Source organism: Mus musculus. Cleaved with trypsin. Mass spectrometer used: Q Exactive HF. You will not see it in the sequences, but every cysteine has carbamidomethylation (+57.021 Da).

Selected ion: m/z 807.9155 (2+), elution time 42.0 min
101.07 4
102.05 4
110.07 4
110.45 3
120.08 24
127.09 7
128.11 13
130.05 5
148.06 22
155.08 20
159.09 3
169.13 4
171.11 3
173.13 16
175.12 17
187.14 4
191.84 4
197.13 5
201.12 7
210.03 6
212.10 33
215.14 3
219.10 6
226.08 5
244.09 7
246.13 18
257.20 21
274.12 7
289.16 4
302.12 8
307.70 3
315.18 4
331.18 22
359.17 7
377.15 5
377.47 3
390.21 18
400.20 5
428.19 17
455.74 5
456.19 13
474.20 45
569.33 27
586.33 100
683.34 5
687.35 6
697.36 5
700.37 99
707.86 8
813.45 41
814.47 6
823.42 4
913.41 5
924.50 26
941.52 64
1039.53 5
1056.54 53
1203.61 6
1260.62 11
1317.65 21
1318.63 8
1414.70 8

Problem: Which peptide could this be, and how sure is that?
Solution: VTPGGFDQINPVTNR
Confidence: secure, 99%

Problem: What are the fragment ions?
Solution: [(101.07, "immonium Q"), (120.08, "immonium F"), (127.09, "PG-CO internal"), (155.08, "PG internal"), (169.13, "PV-CO internal"), (173.13, "a2+"), (175.12, "y1+"), (197.13, "PV internal"), (201.12, "b2+"), (212.10, "NP internal"), (244.09, "DQ internal"), (289.16, "y2+"), (359.17, "PGGF internal"), (377.15, "GGFD internal"), (390.21, "y3+"), (474.20, "PGGFD internal"), (586.33, "y5+"), (683.34, "y6-NH3+"), (700.37, "y6+"), (707.86, "y13++"), (813.45, "y7+"), (924.50, "y8-NH3+"), (941.52, "y8+"), (1056.54, "y9+"), (1203.61, "y10+"), (1260.62, "y11+"), (1317.65, "y12+"), (1414.70, "y13+")]

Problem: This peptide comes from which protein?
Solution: DnaJ heat shock protein family (Hsp40) member C13 (Dnajc13, D4AFX7), residues 132 to 146.